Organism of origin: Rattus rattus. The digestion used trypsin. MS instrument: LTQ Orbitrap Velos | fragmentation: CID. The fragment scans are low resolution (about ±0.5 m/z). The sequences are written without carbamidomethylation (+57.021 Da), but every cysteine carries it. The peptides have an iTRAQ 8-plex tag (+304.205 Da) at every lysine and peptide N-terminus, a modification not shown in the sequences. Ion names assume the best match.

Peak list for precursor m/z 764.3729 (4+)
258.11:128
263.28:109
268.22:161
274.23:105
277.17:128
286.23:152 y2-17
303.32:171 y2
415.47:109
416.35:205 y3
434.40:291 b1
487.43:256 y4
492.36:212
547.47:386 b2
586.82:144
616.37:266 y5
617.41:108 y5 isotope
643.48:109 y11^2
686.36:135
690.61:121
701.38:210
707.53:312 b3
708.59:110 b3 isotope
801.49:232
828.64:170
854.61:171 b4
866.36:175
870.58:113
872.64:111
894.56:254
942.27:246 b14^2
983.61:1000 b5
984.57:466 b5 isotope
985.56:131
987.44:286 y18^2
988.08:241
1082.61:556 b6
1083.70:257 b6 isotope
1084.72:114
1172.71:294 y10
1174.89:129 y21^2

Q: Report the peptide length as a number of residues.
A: Number of residues: 24.

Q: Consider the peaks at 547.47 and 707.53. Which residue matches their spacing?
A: Measured gap 160.06 versus residue mass 160.03: a match to cysteine (C) with carbamidomethylation.

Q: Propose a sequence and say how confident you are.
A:
1. ELCFEVGEGESLDLPCGLEEAIQR	0.99

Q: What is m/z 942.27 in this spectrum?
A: You are looking at b14^2 at m/z 942.27, which corresponds to the first 14 residues (ELCFEVGEGESLDL), charge 2+.